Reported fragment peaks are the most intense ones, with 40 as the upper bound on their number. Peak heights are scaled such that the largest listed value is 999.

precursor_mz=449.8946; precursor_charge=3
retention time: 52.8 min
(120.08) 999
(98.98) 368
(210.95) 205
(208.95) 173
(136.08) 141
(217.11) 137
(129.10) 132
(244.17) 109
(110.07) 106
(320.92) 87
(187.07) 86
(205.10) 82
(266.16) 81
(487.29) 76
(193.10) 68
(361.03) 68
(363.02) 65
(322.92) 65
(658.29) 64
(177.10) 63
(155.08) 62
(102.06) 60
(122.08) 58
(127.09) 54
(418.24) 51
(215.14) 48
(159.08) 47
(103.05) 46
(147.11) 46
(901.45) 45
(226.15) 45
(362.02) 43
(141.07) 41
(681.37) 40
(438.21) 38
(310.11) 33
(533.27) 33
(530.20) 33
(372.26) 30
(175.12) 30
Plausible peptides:
1. FGELGYGDHKPK (90%)
Backbone bonds with an ion: 6 of 11 | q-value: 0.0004 | Protein: Protein RCC2 (RCC2, Q9P258) | Species: Homo sapiens | Termini: one end was not made by the enzyme | Residues whose order the peaks leave open: F1-G2, E3-L4, G5-Y6, G7-H9
Assigned peaks: 120.08 [Imm-F] | 136.08 [Imm-Y] | 129.10 [y1-H2O] | 244.17 [y2] | 110.07 [Imm-H] | 187.07 [int(GE)] | 205.10 [b2] | 266.16 [int(HK)] | 177.10 [a2] | 102.06 [Imm-E] | 159.08 [int(GE-CO)] | 147.11 [y1] | 901.45 [y8] | 226.15 [y2-H2O] | 681.37 [y6] | 438.21 [int(GDHK)] | 310.11 [int(GDH)] | 372.26 [y3]

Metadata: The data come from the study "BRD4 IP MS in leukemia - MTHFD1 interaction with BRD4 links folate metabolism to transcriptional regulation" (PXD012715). Sample organism: Homo sapiens. Sample details: material: nuclear extract of leukemia cells; treatment: anti-BRD4 pull-down; extract: BRD4 immunopurification, on-bead digest. Protease for the digest: trypsin. Which instrument and fragmentation? Q Exactive and HCD.